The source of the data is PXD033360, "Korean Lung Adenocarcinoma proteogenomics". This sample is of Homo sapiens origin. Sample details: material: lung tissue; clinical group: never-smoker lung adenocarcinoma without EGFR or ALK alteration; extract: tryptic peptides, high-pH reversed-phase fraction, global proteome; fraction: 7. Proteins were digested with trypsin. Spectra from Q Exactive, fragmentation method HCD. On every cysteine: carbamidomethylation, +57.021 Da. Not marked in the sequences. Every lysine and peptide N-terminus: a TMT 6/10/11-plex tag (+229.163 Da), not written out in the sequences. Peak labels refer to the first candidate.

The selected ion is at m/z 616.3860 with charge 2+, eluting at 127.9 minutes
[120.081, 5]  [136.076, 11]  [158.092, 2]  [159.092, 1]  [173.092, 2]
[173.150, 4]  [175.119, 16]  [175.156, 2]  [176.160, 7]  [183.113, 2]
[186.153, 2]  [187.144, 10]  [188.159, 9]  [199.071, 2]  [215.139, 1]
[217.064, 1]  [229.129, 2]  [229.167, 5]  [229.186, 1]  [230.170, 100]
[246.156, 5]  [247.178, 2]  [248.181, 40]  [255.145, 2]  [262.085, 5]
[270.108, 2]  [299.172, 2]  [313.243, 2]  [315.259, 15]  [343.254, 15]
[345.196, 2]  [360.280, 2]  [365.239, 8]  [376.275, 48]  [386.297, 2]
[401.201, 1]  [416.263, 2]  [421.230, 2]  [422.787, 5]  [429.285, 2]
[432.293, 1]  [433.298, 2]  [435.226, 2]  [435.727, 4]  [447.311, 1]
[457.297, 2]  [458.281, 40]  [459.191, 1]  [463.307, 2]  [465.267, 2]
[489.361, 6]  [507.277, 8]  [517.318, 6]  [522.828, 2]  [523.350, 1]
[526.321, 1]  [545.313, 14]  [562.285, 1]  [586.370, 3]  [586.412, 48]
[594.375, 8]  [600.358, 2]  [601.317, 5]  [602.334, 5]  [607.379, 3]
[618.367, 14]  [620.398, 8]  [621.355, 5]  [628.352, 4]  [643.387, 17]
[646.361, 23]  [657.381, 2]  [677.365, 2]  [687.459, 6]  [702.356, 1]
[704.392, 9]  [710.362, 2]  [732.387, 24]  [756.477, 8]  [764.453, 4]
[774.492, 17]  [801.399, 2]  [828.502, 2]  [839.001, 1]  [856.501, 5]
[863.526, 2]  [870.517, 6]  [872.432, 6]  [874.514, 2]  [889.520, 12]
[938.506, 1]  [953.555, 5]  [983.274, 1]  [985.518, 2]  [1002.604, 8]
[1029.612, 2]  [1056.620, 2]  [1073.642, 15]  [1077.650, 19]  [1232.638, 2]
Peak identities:
376.275,y1
489.361,y2
586.412,y3
687.459,y4
774.492,y5
889.520,y6
343.254,b1
458.281,b2
545.313,b3
646.361,b4
856.501,b6
756.477,y5-18
628.352,b4-18
315.259,a1
517.318,a3
618.367,a4
828.502,a6
607.379,p-18^2+
230.170,whole tag
Suggested sequence: LDSTPLK
Reliability: 0.99
Monoisotopic mass: 1230.7589 Da
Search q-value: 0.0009
Taxon: Homo sapiens